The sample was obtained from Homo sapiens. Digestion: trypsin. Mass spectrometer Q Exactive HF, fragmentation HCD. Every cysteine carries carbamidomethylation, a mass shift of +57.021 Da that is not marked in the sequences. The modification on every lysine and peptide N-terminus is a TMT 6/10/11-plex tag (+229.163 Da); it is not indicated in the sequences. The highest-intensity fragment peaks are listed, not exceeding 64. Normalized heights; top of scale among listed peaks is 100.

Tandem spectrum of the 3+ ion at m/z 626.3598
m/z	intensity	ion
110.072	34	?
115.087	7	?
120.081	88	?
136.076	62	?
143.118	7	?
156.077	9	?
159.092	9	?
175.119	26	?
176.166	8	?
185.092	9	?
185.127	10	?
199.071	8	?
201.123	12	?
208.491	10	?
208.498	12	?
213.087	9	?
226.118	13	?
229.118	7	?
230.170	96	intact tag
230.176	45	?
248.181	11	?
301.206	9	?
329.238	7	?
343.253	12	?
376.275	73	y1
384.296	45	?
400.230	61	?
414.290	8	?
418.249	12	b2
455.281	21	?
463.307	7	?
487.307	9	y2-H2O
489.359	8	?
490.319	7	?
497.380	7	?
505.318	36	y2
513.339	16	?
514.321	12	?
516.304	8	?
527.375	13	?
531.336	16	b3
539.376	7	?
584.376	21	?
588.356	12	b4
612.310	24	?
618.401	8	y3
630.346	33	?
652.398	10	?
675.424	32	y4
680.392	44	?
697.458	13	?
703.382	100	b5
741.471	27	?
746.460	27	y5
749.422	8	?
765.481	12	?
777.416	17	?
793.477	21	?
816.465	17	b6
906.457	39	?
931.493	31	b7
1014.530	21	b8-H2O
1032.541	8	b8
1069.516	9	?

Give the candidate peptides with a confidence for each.
STLGDLDTVAGLEK
Probability: 99%

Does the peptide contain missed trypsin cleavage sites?
Missed sites: 0.

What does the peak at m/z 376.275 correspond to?
m/z 376.275 is assigned as y1, that is, the last residue (K), charge 1+.

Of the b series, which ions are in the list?
b2, b3, b4, b5, b6, b7 and b8.

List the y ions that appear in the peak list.
y1, y2, y3, y4 and y5.